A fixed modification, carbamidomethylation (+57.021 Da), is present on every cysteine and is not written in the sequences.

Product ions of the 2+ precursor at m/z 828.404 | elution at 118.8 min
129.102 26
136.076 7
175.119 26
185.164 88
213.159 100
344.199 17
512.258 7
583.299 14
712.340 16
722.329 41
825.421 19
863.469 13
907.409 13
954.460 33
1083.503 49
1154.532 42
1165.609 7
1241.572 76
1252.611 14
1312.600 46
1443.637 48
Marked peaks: y1 (175.119), y4 (512.258), y5 (583.299), y6 (712.340), y7 (825.421), y8 (954.460), y9 (1083.503), y10 (1154.532), y11 (1241.572), y12 (1312.600), y13 (1443.637), y13 2+ (722.329), b2 (213.159), b3 (344.199), a2 (185.164)
Putative peptide: VIMASAEELEAHAER, secure
PTMs: none; Formula: C69H114N20O25S; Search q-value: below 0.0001; Protein match: DNA polymerase III subunit epsilon (dnaQ, Q88FF6); Position in protein: 215-229; Species: Pseudomonas putida; Precursor neutral mass: 1654.793 Da; Order taken from the database: V1-I2, H12-E14

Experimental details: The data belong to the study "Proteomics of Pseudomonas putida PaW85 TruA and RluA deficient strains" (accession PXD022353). Sample source (organism): Pseudomonas putida KT2440. Sample details: strain: PaW85 (KT2440 isogenic); material: whole cells; genotype: truA deletion; medium: M9 glucose + casamino acids; time: mid-log phase. The peptides come from proteins digested with trypsin. Mass spectrometer used: LTQ Orbitrap XL.